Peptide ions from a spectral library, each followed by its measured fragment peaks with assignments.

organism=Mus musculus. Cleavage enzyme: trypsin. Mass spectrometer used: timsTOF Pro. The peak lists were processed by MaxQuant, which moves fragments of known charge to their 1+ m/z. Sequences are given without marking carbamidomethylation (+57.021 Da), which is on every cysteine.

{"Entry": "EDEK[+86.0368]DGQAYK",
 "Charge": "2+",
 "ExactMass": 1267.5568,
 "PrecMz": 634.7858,
 "productMz": [304.179, 310.181, 381.214, 387.190, 437.656, 444.251, 448.229, 473.716, 495.744, 503.746, 509.271, 566.292, 570.243, 570.767, 581.800, 583.255, 588.251, 594.273, 599.273, 608.268, 664.288, 667.257, 681.320, 686.275, 692.086, 703.277, 704.386, 720.783, 724.281, 742.282, 742.598, 799.313, 852.304, 870.346, 888.362, 895.455, 897.465, 923.379, 941.389, 959.405, 1006.493, 1024.496, 1104.458, 1233.545, 1242.218, 1250.247, 1250.556, 1252.566, 1268.569],
 "RelativeIntensity": [1, 3, 3, 1, 1, 1, 3, 1, 1, 1, 1, 13, 5, 2, 1, 2, 2, 3, 2, 2, 1, 2, 43, 1, 2, 2, 1, 1, 2, 1, 1, 1, 2, 4, 4, 7, 1, 1, 7, 2, 1, 10, 3, 10, 1, 2, 31, 5, 100],
 "ion": ["", "y2", "y3", "K[+86.0368]DG internal", "", "", "y7 2+", "", "", "y8-H2O 2+", "y4", "y5", "b4-H2O", "", "", "", "b4", "", "", "", "y6-NH3", "", "y6", "", "", "b5", "", "", "", "b6-H2O", "", "", "", "b7-H2O", "b7", "y7", "", "", "b8-H2O", "b8", "y8-H2O", "y8", "b9-H2O", "", "", "", "", "", "parent"]}
Estimated probability: 0.90